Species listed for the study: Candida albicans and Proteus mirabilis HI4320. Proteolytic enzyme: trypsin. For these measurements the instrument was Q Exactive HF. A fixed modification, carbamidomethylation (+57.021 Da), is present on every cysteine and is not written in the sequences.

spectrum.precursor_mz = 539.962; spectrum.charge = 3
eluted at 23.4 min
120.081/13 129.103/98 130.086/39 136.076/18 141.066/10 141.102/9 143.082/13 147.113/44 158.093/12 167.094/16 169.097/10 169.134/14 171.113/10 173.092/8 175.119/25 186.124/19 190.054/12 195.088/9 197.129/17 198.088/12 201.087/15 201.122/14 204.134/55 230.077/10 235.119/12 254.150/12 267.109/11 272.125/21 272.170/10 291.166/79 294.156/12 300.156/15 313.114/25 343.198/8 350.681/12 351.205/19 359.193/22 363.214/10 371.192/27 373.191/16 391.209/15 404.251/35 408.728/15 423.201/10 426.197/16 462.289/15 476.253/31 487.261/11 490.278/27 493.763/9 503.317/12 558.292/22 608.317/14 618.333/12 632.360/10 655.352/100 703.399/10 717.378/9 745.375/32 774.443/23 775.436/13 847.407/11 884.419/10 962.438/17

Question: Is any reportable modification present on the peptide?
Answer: Negative.

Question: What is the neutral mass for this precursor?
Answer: The neutral mass is 1616.864 Da, from (m/z − 1.00728) × 3.

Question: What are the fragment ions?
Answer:
b13-H2O++ 655.352
y1-H2O+ 129.103
y3+ 291.166
y2+ 204.134
y1+ 147.113
y1-NH3+ 130.086
y4+ 404.251
b7+ 745.375
internal VAAE 371.192
y8+ 774.443
internal AAE 272.125
b2+ 186.124
b7++ 373.191
internal GH-CO 167.094
internal AEV 300.156
internal AE 201.087
b6+ 608.317
internal IS 201.122
internal AA 143.082
internal GVH 294.156
y5+ 503.317
internal HE 267.109
internal VA 171.113
b2-NH3+ 169.097
y6+ 632.360
internal GVHE 423.201
y7+ 703.399
internal GH 195.088
b10++ 493.763
a7+ 717.378
internal AE-CO 173.092
y7-H2O++ 343.198

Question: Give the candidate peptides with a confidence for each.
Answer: KGVHEGHVAAEVISGK
Confidence in the match: 99%

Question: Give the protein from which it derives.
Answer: Dihydrolipoyl dehydrogenase (lpdA, B4F0Y6, Proteus mirabilis), residues 323 to 338.